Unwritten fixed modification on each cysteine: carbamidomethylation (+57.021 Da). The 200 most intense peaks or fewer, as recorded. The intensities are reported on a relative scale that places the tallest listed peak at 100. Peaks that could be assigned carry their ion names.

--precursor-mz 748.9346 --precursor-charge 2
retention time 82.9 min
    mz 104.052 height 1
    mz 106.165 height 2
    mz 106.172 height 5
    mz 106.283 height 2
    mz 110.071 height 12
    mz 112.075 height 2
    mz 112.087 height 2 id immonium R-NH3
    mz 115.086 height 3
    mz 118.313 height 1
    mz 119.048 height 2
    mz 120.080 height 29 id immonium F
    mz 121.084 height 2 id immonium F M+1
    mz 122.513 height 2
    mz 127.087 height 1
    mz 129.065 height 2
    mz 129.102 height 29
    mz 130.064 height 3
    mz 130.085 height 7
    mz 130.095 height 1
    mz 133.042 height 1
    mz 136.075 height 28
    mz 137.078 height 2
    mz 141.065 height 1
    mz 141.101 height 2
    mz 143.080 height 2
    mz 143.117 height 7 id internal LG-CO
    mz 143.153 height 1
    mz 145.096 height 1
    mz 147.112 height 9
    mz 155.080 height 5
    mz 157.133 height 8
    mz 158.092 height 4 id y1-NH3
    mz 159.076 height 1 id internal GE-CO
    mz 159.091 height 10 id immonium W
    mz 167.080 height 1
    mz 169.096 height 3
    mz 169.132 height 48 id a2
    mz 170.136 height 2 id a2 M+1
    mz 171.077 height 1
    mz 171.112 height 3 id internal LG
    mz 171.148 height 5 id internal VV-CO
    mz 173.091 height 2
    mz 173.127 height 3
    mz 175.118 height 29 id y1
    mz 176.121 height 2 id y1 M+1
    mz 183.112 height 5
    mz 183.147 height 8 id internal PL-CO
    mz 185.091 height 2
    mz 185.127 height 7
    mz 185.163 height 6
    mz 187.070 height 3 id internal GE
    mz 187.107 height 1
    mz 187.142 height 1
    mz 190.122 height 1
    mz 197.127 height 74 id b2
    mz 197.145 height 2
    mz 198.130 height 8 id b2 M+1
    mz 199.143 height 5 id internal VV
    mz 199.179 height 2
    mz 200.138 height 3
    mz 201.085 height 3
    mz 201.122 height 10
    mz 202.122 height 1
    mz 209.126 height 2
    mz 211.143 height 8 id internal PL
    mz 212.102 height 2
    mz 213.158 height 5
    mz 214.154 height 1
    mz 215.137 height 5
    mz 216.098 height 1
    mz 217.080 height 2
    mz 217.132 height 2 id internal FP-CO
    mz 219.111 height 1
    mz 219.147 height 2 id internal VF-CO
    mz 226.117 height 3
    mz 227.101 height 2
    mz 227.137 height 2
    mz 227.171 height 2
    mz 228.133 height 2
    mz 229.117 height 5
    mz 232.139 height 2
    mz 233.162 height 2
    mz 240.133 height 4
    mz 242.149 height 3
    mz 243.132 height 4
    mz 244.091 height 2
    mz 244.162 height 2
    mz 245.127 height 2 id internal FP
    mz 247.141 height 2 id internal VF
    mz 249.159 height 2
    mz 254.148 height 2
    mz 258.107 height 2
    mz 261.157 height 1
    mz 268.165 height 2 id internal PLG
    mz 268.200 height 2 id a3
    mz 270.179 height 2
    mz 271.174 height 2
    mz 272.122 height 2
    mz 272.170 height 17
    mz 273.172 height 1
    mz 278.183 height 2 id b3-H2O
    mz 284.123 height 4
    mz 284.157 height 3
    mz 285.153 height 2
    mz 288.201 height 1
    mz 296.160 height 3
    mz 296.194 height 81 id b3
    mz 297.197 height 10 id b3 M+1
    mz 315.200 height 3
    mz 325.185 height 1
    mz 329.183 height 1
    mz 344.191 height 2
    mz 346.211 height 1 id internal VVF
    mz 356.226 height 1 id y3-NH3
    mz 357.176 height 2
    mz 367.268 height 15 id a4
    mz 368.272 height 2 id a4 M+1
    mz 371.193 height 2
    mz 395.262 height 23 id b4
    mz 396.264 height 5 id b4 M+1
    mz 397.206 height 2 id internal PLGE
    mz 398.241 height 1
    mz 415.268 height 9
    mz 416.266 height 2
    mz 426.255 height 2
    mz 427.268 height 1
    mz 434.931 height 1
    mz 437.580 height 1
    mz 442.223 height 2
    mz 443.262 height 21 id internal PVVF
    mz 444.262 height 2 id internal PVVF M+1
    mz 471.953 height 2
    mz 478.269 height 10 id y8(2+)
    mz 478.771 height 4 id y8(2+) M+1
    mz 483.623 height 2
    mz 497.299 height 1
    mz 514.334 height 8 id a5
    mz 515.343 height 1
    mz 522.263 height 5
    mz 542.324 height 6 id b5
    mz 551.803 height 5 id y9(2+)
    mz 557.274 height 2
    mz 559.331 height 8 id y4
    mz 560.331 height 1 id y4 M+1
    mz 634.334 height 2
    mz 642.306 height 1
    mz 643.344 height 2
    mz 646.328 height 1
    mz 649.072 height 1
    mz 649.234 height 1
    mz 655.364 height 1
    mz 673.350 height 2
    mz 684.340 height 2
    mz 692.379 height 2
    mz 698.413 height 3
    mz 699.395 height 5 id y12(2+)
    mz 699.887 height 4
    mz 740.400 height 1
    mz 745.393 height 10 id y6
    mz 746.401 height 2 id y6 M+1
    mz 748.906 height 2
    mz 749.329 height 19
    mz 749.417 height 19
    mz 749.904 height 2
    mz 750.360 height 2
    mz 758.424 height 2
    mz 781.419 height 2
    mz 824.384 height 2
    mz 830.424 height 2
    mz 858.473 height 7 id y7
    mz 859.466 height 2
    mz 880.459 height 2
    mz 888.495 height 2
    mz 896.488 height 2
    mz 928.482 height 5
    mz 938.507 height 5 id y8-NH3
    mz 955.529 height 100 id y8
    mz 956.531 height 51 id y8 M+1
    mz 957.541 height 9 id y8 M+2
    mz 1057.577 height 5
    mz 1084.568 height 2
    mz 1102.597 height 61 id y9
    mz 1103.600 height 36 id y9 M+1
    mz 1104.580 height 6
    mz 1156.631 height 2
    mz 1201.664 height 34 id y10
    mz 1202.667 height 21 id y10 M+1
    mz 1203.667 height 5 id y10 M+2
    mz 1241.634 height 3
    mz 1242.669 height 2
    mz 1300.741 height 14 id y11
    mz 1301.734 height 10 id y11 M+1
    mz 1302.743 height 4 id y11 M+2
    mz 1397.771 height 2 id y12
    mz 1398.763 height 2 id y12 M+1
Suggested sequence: VPVVFPLGEWVVR
ID confidence: high
Modifications: none | Monoisotopic mass: 1495.8551 Da | Precursor mass error: -0.3 ppm | Cleavages seen: 9 of 12 | Precursor neutral mass: 1495.855 Da | Residues the ladder does not order: G8-E9, W10-V12

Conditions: Sample species: Moorella thermoacetica ATCC 39073. Experimental condition: strain: ATCC 39073; material: spores; treatment: sporulation at 55 °C; medium: meat liver agar; extract: total spore protein extract. The peptides come from proteins digested with trypsin. MS2 spectra: HCD, acquired on Exactive Plus.